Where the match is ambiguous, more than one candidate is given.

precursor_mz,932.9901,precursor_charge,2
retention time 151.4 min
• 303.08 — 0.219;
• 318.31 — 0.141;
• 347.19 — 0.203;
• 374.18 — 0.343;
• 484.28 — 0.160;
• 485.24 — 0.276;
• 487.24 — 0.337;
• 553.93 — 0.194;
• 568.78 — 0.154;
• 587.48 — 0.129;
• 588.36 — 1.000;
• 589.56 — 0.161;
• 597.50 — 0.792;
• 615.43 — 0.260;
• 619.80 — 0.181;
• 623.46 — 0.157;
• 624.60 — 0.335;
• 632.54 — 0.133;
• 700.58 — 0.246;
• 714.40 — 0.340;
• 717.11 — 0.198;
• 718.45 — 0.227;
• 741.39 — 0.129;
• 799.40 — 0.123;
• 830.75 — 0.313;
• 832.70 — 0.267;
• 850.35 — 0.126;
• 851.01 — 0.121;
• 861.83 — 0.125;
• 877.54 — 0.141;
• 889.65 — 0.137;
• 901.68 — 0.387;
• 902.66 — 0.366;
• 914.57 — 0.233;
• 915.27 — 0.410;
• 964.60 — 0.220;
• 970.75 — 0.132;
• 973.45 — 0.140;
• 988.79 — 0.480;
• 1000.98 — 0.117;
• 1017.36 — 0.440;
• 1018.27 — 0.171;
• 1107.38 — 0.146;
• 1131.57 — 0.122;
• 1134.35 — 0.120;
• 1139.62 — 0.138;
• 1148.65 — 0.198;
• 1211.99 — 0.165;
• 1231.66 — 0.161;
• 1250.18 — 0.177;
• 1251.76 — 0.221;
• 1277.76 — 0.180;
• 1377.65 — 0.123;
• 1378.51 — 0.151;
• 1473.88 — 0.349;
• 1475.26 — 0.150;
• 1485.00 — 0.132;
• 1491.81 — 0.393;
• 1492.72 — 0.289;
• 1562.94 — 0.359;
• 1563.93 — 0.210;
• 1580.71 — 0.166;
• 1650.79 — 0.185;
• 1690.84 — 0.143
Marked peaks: y2+ (303.08), y3+ (374.18), y4+ (487.24), y5+ (588.36), y7+ (830.75), y8+ (901.68), y9+ (988.79), y15+ (1650.79), b6+ (615.43), b7+ (714.40), b8+ (877.54), b9+ (964.60), b11+ (1148.65), b12+ (1277.76), b14+ (1491.81), b15+ (1562.94), b16+ (1690.84), b5-H2O+ (484.28), b6-H2O+ (597.50), b14-H2O+ (1473.88), a6+ (587.48), b14+ iso1 (1492.72), b15+ iso1 (1563.93)
Best match: [Delta:H(2)C(2)]-STAESIVYSALETLAQR (fairly confident)
Modifications: an acetaldehyde adduct on the N-terminus; Calculated monoisotopic mass: 1863.9578 Da; Explained intensity: 49%; Backbone bonds with an ion: 12 of 16; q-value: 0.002; Source protein: Small ribosomal subunit protein uS7 (rpsG, P66607); Species: Escherichia coli; Order taken from the database: S1-T2, A3-I6

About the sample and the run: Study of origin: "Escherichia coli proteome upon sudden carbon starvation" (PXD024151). Species of origin: Escherichia coli. Recorded for this sample: material: cells. Proteins were cut into peptides with trypsin. Spectra were acquired by CID fragmentation; the instrument was LTQ Orbitrap Elite. Fragment tolerance: 0.5 m/z.